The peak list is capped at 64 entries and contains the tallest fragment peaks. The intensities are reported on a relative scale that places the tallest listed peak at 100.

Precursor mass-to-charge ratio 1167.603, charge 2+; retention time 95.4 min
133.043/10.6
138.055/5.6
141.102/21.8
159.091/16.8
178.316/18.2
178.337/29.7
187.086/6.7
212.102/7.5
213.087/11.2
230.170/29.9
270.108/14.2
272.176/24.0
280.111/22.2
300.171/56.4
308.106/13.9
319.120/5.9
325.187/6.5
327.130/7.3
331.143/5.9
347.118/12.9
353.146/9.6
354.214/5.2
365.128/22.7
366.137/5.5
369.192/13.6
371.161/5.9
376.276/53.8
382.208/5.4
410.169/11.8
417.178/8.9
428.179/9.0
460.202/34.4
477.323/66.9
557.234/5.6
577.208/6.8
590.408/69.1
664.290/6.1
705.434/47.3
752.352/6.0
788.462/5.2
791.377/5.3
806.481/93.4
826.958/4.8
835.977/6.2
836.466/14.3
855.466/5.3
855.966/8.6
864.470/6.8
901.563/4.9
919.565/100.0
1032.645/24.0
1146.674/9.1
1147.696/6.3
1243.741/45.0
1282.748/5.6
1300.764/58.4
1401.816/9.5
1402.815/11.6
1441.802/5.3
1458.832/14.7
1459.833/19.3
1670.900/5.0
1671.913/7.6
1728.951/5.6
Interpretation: IWC[+57.0215]FGPDGTGPNILTDITK[+229.1629], probability 0.99
Modified residues: carbamidomethylation on C3 and a TMT 6/10/11-plex tag on K19
Calculated mass: 2333.1929 Da
Backbone bonds with an ion: 15 of 18
Protein: Elongation factor 2 (EEF2, P13639)
Peak labels:
133.043/10.6 imm(C(cam))
138.055/5.6 n/a
141.102/21.8 n/a
159.091/16.8 imm(W)
178.316/18.2 n/a
178.337/29.7 n/a
187.086/6.7 n/a
212.102/7.5 int(PN)
213.087/11.2 int(PD)
230.170/29.9 tag ion
270.108/14.2 int(GPD)
272.176/24.0 a2
280.111/22.2 int(C[+57.0215]F-CO)
300.171/56.4 b2
308.106/13.9 int(C[+57.0215]F)
319.120/5.9 int(WC[+57.0215]-CO)
325.187/6.5 int(PNI)
327.130/7.3 int(GPDG)
331.143/5.9 n/a
347.118/12.9 int(WC[+57.0215])
353.146/9.6 n/a
354.214/5.2 n/a
365.128/22.7 int(C[+57.0215]FG)
366.137/5.5 n/a
369.192/13.6 n/a
371.161/5.9 n/a
376.276/53.8 y1
382.208/5.4 int(GPNI)
410.169/11.8 n/a
417.178/8.9 int(FGPD)
428.179/9.0 int(PDGTG)
460.202/34.4 b3
477.323/66.9 y2
557.234/5.6 n/a
577.208/6.8 n/a
590.408/69.1 y3
664.290/6.1 b5
705.434/47.3 y4
752.352/6.0 n/a
788.462/5.2 y5-H2O
791.377/5.3 n/a
806.481/93.4 y5
826.958/4.8 y14-H2O++
835.977/6.2 n/a
836.466/14.3 n/a
855.466/5.3 y15-H2O++
855.966/8.6 y15-NH3++
864.470/6.8 y15++
901.563/4.9 y6-H2O
919.565/100.0 y6
1032.645/24.0 y7
1146.674/9.1 n/a
1147.696/6.3 n/a
1243.741/45.0 y9
1282.748/5.6 y10-H2O
1300.764/58.4 y10
1401.816/9.5 y11
1402.815/11.6 y11 13C
1441.802/5.3 y12-NH3
1458.832/14.7 y12
1459.833/19.3 y12 13C
1670.900/5.0 y14
1671.913/7.6 y14 13C
1728.951/5.6 n/a

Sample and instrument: Sampled organism(s): Homo sapiens. Recorded for this sample: material: cultured cells. Proteins were digested with trypsin. Tandem mass spectra were obtained on Orbitrap Fusion Lumos by means of HCD fragmentation.